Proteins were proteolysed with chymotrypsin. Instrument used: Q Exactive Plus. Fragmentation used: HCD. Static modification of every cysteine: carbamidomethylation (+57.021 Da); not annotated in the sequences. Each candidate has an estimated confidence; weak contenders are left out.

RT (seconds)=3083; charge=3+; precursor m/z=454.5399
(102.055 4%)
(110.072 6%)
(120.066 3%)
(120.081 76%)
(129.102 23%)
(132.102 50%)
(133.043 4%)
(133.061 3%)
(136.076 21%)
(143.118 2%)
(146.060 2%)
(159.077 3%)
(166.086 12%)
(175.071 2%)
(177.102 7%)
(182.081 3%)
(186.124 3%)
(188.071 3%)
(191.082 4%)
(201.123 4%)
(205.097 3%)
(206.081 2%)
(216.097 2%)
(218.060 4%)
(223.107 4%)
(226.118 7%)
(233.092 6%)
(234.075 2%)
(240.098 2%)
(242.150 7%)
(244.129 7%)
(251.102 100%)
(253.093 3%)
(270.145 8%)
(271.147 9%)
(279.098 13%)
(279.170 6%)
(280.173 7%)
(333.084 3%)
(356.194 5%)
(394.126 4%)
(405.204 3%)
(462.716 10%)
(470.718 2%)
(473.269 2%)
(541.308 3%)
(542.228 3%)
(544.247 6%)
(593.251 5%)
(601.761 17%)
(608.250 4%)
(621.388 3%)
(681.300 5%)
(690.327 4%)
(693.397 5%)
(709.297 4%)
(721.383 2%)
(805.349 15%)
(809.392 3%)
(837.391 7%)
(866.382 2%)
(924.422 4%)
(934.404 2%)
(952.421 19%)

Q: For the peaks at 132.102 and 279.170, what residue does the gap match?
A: It works out to 147.068, which fits phenylalanine (F) (residue mass 147.068).

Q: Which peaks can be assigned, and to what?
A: 132.102 -> y1, 279.170 -> y2, 279.098 -> b2, 394.126 -> b3, 866.382 -> b7, 542.228 -> b9²⁺, 251.102 -> a2, 177.102 -> internal GF-CO, 205.097 -> internal GF, 218.060 -> internal CG, 244.129 -> internal DK, 333.084 -> internal DCG, 473.269 -> internal DKTK, 120.081 -> F immonium, 133.043 -> C(cam) immonium, 136.076 -> Y immonium

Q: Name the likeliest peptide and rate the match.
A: DYDKTKDCGFL
How sure: 95%

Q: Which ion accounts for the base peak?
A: At m/z 251.102 the ion is a2, which denotes the first 2 residues (DY), charge 1+, minus CO.